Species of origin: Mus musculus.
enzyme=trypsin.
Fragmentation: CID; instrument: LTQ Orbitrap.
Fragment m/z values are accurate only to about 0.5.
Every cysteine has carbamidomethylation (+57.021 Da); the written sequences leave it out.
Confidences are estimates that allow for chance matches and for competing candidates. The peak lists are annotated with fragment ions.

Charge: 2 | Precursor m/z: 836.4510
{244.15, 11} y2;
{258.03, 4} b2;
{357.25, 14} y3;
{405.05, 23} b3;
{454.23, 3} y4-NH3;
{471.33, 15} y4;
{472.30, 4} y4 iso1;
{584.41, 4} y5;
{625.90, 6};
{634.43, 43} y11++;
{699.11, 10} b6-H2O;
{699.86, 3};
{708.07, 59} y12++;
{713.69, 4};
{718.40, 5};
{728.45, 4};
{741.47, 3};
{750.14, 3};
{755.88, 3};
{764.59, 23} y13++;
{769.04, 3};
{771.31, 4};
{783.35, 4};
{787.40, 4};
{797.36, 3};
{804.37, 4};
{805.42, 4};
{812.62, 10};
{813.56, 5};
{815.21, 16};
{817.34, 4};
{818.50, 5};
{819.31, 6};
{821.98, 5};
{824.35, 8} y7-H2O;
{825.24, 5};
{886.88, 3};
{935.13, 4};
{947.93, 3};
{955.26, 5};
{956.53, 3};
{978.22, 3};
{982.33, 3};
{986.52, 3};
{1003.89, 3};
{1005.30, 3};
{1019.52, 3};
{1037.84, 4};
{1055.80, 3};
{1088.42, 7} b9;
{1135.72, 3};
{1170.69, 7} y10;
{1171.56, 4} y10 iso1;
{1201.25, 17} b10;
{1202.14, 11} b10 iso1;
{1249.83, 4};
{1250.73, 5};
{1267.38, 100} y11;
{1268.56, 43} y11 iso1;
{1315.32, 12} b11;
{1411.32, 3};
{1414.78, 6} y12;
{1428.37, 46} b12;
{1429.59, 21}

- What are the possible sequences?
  {"[Carbamyl]-TLFPSQIEELNLPK": "good, 85%", "anything else": "speculative, 15%"}

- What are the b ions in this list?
  b2, b3, b9, b10, b11 and b12.

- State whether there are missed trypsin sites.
  No, none.

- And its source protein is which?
  Serine protease inhibitor A3K (Serpina3k, P07759), residues 301 to 314.